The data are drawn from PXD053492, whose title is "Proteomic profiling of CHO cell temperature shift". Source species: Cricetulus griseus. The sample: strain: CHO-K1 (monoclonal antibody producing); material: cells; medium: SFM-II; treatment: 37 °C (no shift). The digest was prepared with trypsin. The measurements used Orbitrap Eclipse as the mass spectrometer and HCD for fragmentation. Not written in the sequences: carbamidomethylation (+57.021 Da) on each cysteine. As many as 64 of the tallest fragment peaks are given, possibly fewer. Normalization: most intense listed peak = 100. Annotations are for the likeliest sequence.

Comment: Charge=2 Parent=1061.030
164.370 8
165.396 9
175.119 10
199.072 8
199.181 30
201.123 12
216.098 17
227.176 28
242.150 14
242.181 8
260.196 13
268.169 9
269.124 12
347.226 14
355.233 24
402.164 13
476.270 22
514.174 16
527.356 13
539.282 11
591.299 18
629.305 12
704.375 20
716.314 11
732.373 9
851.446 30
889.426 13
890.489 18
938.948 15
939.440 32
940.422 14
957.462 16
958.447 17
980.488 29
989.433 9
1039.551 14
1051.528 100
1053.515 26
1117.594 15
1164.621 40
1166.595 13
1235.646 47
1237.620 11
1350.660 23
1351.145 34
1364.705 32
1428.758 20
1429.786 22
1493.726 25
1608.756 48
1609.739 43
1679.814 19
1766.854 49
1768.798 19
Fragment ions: 260.196 -> y2; 347.226 -> y3; 476.270 -> y4; 591.299 -> y5; 704.375 -> y6; 851.446 -> y7; 980.488 -> y8; 1051.528 -> y9; 1164.621 -> y10; 1235.646 -> y11; 1364.705 -> y12; 1493.726 -> y13; 1608.756 -> y14; 1679.814 -> y15; 1766.854 -> y16; 227.176 -> b2; 355.233 -> b3; 957.462 -> b9; 938.948 -> y17-H2O^2; 939.440 -> b9-H2O; 940.422 -> b9-NH3; 1053.515 -> b10-NH3; 199.181 -> a2; 201.123 -> internal-SL; 216.098 -> internal-QS; 242.150 -> internal-LQ
First choice: LLQSADEEAIAEFLDESLK
ID confidence: near certain
Other possibilities: none
Mods: none | Intensity explained: 64% | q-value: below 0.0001 | Neutral mass: 2120.045 Da | Order taken from the database: L18-K19